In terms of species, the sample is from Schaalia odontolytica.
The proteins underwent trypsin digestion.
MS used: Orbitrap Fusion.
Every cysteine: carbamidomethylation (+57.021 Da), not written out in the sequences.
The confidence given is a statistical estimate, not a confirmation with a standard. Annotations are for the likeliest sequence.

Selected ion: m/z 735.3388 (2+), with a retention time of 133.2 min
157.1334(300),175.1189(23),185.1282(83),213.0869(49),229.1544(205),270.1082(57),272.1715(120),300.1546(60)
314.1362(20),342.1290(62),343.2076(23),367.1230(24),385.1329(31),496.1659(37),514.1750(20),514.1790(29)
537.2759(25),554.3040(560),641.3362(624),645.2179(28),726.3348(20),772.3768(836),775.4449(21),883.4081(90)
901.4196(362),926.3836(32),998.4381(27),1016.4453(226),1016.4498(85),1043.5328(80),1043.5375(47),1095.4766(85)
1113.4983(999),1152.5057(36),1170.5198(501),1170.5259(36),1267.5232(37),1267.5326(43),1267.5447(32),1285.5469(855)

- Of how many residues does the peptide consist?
  It contains 14 residues.

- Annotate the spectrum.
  [(175.1189, "y1"), (272.1715, "y2"), (343.2076, "y3"), (554.3040, "y5"), (641.3362, "y6"), (772.3768, "y7"), (901.4196, "y8"), (1016.4453, "y9"), (1113.4983, "y10"), (1170.5198, "y11"), (1285.5469, "y12"), (185.1282, "b2"), (300.1546, "b3"), (537.2759, "y5-NH3"), (883.4081, "y8-H2O"), (998.4381, "y9-H2O"), (1152.5057, "y11-H2O"), (1267.5326, "y12-H2O"), (157.1334, "a2"), (726.3348, "prec-H2O^2"), (213.0869, "int. PD"), (270.1082, "int. DGP"), (342.1290, "int. PDE"), (385.1329, "int. DGPD")]

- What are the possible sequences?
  {"AIDGPDEMSPNAPR": "near certain, 99%"}

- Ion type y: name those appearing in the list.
  y1, y2, y3, y5, y6, y7, y8, y9, y10, y11 and y12.

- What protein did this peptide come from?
  Polyribonucleotide nucleotidyltransferase (pnp, A0A2X0VEI5), residues 574 to 587.

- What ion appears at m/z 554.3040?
  The ion y5 gives the peak at m/z 554.3040; it corresponds to the last 5 residues (PNAPR), charge 1+.